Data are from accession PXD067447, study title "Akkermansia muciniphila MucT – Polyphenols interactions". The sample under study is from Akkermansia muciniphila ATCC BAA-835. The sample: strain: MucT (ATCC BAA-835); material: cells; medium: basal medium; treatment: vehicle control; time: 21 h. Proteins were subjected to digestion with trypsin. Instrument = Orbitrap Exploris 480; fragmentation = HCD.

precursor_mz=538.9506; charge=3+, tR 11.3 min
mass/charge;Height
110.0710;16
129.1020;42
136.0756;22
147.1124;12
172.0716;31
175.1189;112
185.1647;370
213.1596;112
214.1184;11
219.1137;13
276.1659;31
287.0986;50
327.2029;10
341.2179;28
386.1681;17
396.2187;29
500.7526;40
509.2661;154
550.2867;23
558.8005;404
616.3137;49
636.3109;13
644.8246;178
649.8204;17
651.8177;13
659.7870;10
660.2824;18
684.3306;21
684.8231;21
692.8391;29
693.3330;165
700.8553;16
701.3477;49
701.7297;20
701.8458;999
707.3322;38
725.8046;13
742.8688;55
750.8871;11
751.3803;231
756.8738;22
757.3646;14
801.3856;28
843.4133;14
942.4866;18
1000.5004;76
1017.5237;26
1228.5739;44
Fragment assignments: {"NG internal": 172.0716, "y1": 175.1189, "a2": 185.1647, "b2": 213.1596, "VN internal": 214.1184, "NGD internal": 287.0986, "b3": 327.2029, "VNGD internal": 386.1681, "y6 2+": 396.2187, "y8-NH3 2+": 500.7526, "y8 2+": 509.2661, "y9-NH3 2+": 550.2867, "y9 2+": 558.8005, "y10 2+": 616.3137, "y11-NH3 2+": 636.3109, "y11 2+": 644.8246, "y12-H2O 2+": 692.8391, "y12-NH3 2+": 693.3330, "y12 2+": 701.8458, "y13-NH3 2+": 742.8688, "y13 2+": 751.3803, "y8-NH3": 1000.5004, "y8": 1017.5237}
Suggested sequence: IVNGDVPESMRNKR (confidence 99%)
Chemical formula: C66H115N23O22S
Intensity explained: 85%
Cleavages seen: 8 of 13
Species: Akkermansia muciniphila
Measured neutral mass: 1613.830 Da